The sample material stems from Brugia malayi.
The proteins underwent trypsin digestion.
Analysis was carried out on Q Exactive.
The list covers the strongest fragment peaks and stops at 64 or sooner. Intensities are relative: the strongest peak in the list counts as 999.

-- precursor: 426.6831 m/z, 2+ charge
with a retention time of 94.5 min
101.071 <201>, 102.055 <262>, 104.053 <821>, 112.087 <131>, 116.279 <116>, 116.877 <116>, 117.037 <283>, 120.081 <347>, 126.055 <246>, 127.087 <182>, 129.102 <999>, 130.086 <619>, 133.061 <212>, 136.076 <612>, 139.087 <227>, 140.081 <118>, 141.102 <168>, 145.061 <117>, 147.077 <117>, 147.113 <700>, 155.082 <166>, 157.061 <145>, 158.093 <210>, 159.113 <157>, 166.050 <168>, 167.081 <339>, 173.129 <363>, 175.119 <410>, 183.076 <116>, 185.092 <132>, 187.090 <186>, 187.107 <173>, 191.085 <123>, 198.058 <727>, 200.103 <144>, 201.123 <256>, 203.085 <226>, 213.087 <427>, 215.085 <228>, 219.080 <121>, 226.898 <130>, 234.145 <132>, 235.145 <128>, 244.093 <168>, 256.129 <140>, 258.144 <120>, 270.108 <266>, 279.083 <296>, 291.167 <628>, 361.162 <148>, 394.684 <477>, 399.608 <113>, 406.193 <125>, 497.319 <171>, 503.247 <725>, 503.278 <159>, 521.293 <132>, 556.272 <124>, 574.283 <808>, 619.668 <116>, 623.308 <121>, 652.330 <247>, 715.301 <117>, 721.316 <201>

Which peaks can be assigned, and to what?
147.11 is y1 | 234.15 is y2 | 291.17 is y3 | 406.19 is y4 | 503.25 is y5 | 574.28 is y6 | 721.32 is y7 | 361.16 is y7++ | 279.08 is b2 | 129.10 is y1-H2O | 130.09 is y1-NH3 | 556.27 is y6-H2O | 215.09 is b2-CH4SO | 394.68 is precursor-CH4SO++ | 270.11 is internal PDG | 104.05 is imm M

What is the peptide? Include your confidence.
MM(ox)APDGSK
Match probability: 95%

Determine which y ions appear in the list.
y1, y2, y3, y4, y5, y6 and y7.

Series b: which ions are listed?
b2.

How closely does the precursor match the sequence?
We calculate m/z 426.6831, so the error is -0.1 ppm.